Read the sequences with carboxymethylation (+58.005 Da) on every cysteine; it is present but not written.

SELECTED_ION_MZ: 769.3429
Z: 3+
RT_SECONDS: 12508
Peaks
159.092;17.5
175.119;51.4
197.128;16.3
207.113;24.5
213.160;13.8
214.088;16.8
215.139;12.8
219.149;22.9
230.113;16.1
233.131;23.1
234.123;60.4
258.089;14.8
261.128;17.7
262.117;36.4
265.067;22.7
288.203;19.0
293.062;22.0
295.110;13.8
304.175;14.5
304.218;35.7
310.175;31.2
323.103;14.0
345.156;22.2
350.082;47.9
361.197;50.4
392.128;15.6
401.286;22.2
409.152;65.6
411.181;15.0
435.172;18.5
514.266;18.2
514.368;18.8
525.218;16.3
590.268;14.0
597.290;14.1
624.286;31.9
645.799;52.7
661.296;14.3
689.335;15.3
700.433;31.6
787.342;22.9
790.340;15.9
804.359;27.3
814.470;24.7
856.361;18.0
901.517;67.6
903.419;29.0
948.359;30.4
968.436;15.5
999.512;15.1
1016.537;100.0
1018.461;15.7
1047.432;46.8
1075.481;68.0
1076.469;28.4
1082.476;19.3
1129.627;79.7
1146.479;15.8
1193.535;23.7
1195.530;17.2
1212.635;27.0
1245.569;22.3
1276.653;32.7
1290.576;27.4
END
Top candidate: SWHNVYCVINNQEM[+15.9949]GFYK
Est. probability: 0.90
Chemical formula: C103H144N26O31S2
Monoisotopic mass: 2304.9932 Da
Error: +5.9 ppm
Explained intensity: 16%
Bond coverage: 11 of 17
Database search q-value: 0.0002
Observed mass: 2305.007 Da
Stretches of unproven order: S1-H3, N10-Q12, G15-F16, Y17-K18
Matched peaks:
- b8, 1047.432
- b5, 624.286
- y2, 310.175
- b7, 948.359
- b6, 787.342
- y4, 514.266
- immonium W, 159.092
- b4, 525.218
- y6, 790.340
- y9, 1146.479
- y8-CH4SO, 968.436
- b3, 411.181
- y5, 661.296

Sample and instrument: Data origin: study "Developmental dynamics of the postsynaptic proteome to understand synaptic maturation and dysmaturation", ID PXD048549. The study covers Callithrix jacchus and Mus musculus. Conditions of this sample: health: normal; time: adult; extract: postsynaptic density fraction. The protease used was trypsin. The spectra come from Q Exactive HF-X, and fragmentation was by HCD.